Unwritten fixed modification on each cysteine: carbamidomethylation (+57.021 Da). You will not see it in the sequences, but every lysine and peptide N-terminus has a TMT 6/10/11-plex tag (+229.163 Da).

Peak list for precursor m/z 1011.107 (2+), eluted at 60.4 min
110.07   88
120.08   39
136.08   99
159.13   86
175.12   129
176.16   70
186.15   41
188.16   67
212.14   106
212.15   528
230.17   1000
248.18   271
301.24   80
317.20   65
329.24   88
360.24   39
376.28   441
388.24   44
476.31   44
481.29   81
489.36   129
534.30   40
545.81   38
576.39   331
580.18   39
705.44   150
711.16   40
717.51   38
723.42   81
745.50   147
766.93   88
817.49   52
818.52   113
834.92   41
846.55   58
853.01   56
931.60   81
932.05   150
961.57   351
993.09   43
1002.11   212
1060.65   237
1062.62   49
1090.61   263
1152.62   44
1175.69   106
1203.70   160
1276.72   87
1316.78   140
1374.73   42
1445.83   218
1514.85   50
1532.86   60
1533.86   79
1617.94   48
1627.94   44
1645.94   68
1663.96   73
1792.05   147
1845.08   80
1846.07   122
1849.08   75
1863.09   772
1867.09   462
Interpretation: SAKTDEILESLK
How sure: 99%
Modifications: only the fixed ones
Elemental formula: C81[13C]12H160N17[15N]3O28
Monoisotopic mass: 2020.2025 Da
Share of listed intensity explained: 55%
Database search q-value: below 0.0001
Source protein: Large ribosomal subunit protein bL12 (rplL, Q31QK6)
Position in protein: 2-13
Organism: Synechococcus elongatus
Neutral mass: 2020.199 Da
What each peak is: 230.17 [intact tag], 376.28 [y(1)], 961.57 [b(5)], 576.39 [y(3)], 1090.61 [b(6)], 1060.65 [y(7)], 1445.83 [b(9)], 1002.11 [precursor-H2O++], 1203.70 [b(7)], 705.44 [y(4)], 745.50 [b(3)], 1316.78 [b(8)], 489.36 [y(2)], 818.52 [y(5)], 766.93 [b(10)++], 1276.72 [y(9)], 931.60 [y(6)], 723.42 [b(9)++], 1533.86 [b(10) 13C], 1645.94 [b(11)], 317.20 [b(1)], 1532.86 [b(10)], 846.55 [b(4)], 853.01 [y(11)++], 817.49 [y(10)++], 1514.85 [b(10)-H2O], 1062.62 [a(6)], 1617.94 [a(11)], 388.24 [b(2)], 1627.94 [b(11)-H2O], 360.24 [a(2)], 545.81 [b(6)++], 717.51 [a(3)]

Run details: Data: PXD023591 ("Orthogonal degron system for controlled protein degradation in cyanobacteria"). Sample origin: Synechococcus elongatus PCC 7942 = FACHB-805. The sample: strain: PCC 7942; method: TMT labelling, nanoLC-MS/MS Q Exactive HF-X, HCD DDA; mixed conditions: uninduced, 2 h induced, 4 h induced degron system (3 replicates each). Cleaved with trypsin.